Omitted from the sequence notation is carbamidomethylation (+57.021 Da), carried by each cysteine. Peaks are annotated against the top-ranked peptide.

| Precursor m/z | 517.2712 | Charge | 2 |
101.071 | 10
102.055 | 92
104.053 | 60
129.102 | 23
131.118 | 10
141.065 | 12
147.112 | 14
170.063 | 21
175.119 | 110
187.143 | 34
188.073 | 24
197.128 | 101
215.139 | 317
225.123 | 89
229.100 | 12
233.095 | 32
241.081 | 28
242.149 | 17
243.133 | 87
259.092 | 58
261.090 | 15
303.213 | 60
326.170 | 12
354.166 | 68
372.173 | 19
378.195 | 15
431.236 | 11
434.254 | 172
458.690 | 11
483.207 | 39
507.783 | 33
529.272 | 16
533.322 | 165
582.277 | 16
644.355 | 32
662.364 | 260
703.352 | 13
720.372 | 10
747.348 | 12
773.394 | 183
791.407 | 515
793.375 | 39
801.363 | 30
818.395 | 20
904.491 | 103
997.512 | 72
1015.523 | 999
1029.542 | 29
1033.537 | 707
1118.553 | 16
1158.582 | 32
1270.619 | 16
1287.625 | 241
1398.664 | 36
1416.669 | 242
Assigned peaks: 175.119 y1 +R, 303.213 y2 +K, 434.254 y3 +M, 533.322 y4 +V, 662.364 y5 +E, 791.407 y6 +E, 904.491 y7 +L, 243.133 b2 +EL, 372.173 b3 +E, 644.355 y5-H2O, 773.394 y6-H2O, 225.123 b2-H2O, 354.166 b3-H2O, 483.207 b4-H2O, 582.277 b5-H2O, 102.055 a1, 215.139 a2, 1033.537 precursor, 241.081 int EE-H2O, 259.092 int EE, 104.053 immonium M
Assignment: ELEEVMKR
Assignment confidence: 99%
Alternative assignments: none in contention
Chemical formula: C43H76N12O15S
Calculated mass: 1032.5274 Da
Error: +0.5 ppm
Share of listed intensity explained: 59%
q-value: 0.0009
Taxon: Homo sapiens
Observed mass: 1032.528 Da
Order not shown by the fragments: none

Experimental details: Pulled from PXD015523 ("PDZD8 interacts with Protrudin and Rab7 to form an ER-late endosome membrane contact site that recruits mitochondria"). This one is from Homo sapiens. DSP-crosslinked HCT116 lysates; antibody pull-down on protein G magnetic beads, on-column trypsin digestion, C18 StageTips; 50 cm PepMap column, 140 min gradient, Q Exactive Plus, data-dependent top-10 HCD; MaxQuant/Andromeda peak lists. Conditions of this sample: strain: HCT116; material: cells; treatment: DSP crosslinking; extract: immunoprecipitation, on-bead tryptic digest. Proteins were digested with trypsin. Acquisition instrument: Q Exactive Plus. Fragments with a clear isotope pattern were recalculated as singly charged ions.